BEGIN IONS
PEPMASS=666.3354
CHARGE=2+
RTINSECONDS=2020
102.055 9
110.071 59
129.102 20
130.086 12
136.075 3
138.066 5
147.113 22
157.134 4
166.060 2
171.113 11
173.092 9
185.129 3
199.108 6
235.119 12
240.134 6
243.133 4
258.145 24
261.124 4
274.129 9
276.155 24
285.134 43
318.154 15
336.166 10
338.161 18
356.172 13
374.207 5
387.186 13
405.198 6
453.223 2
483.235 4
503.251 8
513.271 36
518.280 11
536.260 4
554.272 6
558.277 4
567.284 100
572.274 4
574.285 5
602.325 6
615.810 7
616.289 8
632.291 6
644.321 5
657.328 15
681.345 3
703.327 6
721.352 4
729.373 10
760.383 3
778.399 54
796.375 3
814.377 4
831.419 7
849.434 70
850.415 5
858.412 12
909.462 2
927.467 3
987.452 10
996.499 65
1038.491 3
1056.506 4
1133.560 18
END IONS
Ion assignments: 147.113 y1 | 276.155 y2 | 405.198 y3 | 518.280 y4 | 681.345 y5 | 778.399 y6 | 849.434 y7 | 996.499 y8 | 1133.560 y9 | 567.284 y9++ | 615.810 y10++ | 199.108 b2 | 336.166 b3 | 483.235 b4 | 554.272 b5 | 927.467 b8 | 1056.506 b9 | 129.102 y1-H2O | 130.086 y1-NH3 | 258.145 y2-H2O | 387.186 y3-H2O | 760.383 y6-H2O | 831.419 y7-H2O | 558.277 y9-H2O++ | 318.154 b3-H2O | 536.260 b5-H2O | 796.375 b7-H2O | 909.462 b8-H2O | 171.113 a2 | 657.328 precursor-H2O++ | 235.119 internal PH | 243.133 internal LE | 261.124 internal PY | 285.134 internal HF | 356.172 internal HFA | 374.207 internal PYL | 453.223 internal PHFA | 503.251 internal PYLE | 632.291 internal PYLEE | 102.055 imm E | 110.071 imm H | 136.075 imm Y
Best candidate: TPHFAPYLEEK [99%]
PTMs: none; Precursor mass error: +0.4 ppm; Explained intensity: 80%; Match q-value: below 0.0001; Neutral mass: 1330.656 Da; Order not fixed by the main ion series: none

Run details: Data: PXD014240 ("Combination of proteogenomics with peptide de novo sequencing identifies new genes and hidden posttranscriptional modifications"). Sample: Sordaria macrospora. Sample conditions: strain: R19027 (wild type); genotype: wild type; genome: PRJNA391581; material: mycelium; time: 7 days; medium: BMM liquid medium; method: trypsin digestion, pH 8. Digestion: trypsin.